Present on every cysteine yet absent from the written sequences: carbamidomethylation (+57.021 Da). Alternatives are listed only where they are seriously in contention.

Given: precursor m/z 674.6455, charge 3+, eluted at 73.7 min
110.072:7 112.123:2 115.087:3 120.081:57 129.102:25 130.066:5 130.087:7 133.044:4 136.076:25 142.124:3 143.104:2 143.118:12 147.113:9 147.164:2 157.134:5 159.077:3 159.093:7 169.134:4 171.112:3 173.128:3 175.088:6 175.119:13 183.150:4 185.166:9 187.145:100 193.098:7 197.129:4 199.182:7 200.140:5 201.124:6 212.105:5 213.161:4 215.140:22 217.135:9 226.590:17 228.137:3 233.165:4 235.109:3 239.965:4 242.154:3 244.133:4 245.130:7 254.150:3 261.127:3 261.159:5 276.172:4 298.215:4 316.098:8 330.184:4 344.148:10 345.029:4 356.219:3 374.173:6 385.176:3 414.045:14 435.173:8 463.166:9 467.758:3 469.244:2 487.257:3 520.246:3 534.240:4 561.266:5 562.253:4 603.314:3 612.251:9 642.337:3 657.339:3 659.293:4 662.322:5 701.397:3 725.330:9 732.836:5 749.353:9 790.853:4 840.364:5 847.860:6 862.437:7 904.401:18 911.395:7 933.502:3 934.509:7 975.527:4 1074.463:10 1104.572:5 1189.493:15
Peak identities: none made
Top candidate: unidentified
Neutral mass: 2020.915 Da

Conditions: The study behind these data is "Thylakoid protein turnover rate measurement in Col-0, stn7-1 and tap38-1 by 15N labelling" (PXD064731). The sample derives from Arabidopsis thaliana. Sample details: strain: Col-0; genotype: wild type; treatment: 15N metabolic labelling. Proteolytic enzyme: trypsin. The spectra come from Orbitrap Exploris 240, and fragmentation was by HCD.